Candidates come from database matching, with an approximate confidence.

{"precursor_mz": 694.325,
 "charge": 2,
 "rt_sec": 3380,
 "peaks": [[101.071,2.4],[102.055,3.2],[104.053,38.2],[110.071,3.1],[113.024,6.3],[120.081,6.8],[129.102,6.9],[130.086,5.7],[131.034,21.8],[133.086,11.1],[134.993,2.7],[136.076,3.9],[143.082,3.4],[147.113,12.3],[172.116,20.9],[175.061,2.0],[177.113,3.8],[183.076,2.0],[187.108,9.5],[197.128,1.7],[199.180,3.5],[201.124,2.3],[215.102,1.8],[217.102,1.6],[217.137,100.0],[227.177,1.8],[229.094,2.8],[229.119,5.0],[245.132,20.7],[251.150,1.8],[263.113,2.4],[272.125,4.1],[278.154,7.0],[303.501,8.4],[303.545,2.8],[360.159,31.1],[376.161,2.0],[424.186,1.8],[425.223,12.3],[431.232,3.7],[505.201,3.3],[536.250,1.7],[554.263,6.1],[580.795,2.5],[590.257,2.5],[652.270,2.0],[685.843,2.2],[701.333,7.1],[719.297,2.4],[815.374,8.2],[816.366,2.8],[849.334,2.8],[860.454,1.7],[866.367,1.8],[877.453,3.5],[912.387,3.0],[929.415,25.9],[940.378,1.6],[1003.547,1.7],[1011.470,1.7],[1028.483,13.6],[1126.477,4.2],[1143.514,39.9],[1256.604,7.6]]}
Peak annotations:
147.113  y1
278.154  y2
425.223  y3
554.263  y4
701.333  y5
815.374  y6
929.415  y7
1028.483  y8
1143.514  y9
1256.604  y10
245.132  b2
360.159  b3
129.102  y1-H2O
130.086  y1-NH3
536.250  y4-H2O
912.387  y7-NH3
1011.470  y8-NH3
1126.477  y9-NH3
816.366  b7-H2O
217.137  a2
187.108  int. DV-CO
201.124  int. LD-CO
215.102  int. DV
229.094  int. NN
229.119  int. LD
376.161  int. NNF
424.186  int. FEF
505.201  int. NNFE
102.055  immonium E
104.053  immonium M
120.081  immonium F
What it could be: {"MLDVNNFEFMK": "99%"}
Mods: none | Formula: C62H94N14O18S2 | Matched intensity: 74% | Cleavages seen: 10 of 10 | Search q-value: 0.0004 | Measured neutral mass: 1386.635 Da | Order taken from the database: none

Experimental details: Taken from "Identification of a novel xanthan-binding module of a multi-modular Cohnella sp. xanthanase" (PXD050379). The origin of the sample is Cohnella sp. Enzyme: trypsin. Fragmentation by HCD; spectra measured on Q Exactive HF.